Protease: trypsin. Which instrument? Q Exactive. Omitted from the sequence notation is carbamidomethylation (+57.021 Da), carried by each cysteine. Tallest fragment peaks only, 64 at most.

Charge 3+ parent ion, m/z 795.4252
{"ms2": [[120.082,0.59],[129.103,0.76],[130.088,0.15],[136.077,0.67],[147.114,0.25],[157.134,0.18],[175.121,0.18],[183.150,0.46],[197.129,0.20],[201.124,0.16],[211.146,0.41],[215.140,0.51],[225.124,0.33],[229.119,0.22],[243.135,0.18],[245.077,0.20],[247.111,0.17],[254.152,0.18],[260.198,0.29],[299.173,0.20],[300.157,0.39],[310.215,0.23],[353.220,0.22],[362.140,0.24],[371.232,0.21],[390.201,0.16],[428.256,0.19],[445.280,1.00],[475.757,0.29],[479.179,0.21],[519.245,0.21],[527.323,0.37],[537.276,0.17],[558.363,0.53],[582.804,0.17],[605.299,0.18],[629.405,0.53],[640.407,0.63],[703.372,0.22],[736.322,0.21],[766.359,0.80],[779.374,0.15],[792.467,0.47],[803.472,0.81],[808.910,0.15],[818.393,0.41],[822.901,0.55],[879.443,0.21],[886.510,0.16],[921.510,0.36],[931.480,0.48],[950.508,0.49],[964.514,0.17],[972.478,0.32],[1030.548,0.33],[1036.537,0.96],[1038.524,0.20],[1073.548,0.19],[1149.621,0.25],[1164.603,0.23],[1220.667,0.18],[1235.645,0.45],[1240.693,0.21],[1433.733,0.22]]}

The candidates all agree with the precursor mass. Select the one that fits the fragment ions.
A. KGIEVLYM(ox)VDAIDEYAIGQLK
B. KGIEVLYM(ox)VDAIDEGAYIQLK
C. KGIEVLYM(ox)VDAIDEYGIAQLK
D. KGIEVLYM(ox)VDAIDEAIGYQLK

Answer: A (KGIEVLYM(ox)VDAIDEYAIGQLK).

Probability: 0.99
Identified fragments: 129.10 (y(1)-H2O), 130.09 (y(1)-NH3), 136.08 (Imm-Y), 147.11 (y(1)), 201.12 (int. EV-CO), 215.14 (int. IE-CO), 225.12 (int. IE-H2O), 229.12 (int. EV), 243.14 (int. IE), 245.08 (int. DE), 247.11 (int. M(ox)V), 260.20 (y(2)), 299.17 (int. IGQ), 300.16 (int. GIE), 362.14 (int. M(ox)VD), 371.23 (y(3)-NH3), 428.26 (b(4)), 445.28 (y(4)), 475.76 (b(8)²⁺), 479.18 (int. DEYA), 527.32 (b(5)), 558.36 (y(5)), 582.80 (b(10)²⁺), 629.41 (y(6)), 640.41 (b(6)), 792.47 (y(7)), 803.47 (b(7)), 886.51 (b(8)-CH4SO), 921.51 (y(8)), 950.51 (b(8)), 1036.54 (y(9)), 1149.62 (y(10)), 1164.60 (b(10)), 1220.67 (y(11)), 1235.65 (b(11))